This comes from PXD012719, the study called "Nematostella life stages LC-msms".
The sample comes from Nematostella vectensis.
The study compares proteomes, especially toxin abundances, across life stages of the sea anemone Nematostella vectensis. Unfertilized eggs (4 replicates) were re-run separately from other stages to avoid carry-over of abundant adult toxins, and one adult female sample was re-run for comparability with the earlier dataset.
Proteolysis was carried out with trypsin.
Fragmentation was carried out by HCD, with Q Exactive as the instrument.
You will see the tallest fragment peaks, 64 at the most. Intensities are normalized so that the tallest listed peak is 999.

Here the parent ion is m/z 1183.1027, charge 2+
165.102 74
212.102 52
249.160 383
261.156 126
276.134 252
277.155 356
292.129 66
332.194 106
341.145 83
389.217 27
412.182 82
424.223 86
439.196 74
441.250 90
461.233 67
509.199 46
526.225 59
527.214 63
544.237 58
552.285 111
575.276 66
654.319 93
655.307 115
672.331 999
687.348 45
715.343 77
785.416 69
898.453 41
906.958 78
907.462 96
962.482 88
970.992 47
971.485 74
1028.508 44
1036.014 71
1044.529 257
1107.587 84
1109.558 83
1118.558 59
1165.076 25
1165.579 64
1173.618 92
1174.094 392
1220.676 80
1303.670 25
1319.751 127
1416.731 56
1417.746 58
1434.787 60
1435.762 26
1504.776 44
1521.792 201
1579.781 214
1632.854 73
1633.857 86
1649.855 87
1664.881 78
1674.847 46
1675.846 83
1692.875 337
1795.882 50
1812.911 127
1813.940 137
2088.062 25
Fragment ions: 261.156 = y2 +NK | 332.194 = y3 +A | 461.233 = y4 +E | 575.276 = y5 +N | 672.331 = y6 +P | 785.416 = y7 +I | 1435.762 = y12 | 907.462 = y15²⁺ +YQS | 971.485 = y16²⁺ +Q | 277.155 = b2 +YI | 424.223 = b3 +F | 552.285 = b4 +Q | 715.343 = b5 +Y | 654.319 = y6-H2O | 655.307 = y6-NH3 | 1417.746 = y12-H2O | 1504.776 = y13-H2O | 1632.854 = y14-H2O | 1795.882 = y15-H2O | 898.453 = y15-H2O²⁺ | 962.482 = y16-H2O²⁺ | 1036.014 = y17-H2O²⁺ | 1675.846 = b13-H2O | 249.160 = a2 | 687.348 = a5 | 1174.094 = parent-H2O²⁺ | 212.102 = internal PN | 276.134 = internal FQ | 292.129 = internal QY | 341.145 = internal PNE | 389.217 = internal IFQ | 412.182 = internal PNEA | 439.196 = internal FQY | 526.225 = internal PNEAN | 1633.857 = y14-H2O isotope
Candidates: {"YIFQYQSDVIHK(cm)IPNEANK": 0.35}
Precursor neutral mass: 2364.191 Da